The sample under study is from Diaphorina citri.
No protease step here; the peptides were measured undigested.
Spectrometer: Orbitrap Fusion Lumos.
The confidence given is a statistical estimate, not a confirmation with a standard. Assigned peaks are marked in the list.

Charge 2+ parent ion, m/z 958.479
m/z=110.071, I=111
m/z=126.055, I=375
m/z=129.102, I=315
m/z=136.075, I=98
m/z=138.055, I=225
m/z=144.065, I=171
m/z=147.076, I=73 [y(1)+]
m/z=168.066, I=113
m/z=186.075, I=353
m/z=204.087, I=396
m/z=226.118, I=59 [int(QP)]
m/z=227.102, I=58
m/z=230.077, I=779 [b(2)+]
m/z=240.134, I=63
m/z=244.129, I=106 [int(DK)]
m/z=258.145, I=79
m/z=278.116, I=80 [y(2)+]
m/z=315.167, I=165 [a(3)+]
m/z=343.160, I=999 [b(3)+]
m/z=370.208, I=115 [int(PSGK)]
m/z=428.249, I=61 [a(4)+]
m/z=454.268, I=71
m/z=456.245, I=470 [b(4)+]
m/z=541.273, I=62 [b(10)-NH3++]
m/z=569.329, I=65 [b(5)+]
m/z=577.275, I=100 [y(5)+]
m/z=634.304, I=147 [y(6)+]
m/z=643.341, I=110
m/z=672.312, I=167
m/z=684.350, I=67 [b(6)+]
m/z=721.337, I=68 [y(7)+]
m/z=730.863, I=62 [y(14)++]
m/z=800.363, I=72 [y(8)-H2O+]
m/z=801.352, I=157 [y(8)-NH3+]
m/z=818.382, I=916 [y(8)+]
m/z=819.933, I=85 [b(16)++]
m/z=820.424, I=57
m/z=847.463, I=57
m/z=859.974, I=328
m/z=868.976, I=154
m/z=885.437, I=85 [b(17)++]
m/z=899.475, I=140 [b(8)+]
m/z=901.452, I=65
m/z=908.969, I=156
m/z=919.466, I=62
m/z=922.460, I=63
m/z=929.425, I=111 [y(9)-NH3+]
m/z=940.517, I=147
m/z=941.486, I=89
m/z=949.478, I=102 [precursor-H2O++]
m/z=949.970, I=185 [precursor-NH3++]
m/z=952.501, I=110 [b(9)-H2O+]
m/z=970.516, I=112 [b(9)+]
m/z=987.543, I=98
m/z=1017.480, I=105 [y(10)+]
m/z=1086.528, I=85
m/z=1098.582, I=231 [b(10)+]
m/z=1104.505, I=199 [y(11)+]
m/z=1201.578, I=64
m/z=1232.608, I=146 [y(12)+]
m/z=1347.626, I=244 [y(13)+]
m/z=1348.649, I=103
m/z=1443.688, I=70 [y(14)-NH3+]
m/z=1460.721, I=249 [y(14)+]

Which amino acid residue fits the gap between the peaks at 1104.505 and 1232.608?
Gap of 128.103 observed, consistent with residue mass 128.095 for lysine (K).

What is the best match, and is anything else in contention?
DNLIIDKSAQPSGKGNMQ, 0.99

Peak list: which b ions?
b2, b3, b4, b5, b6, b8, b9, b10, b16 and b17.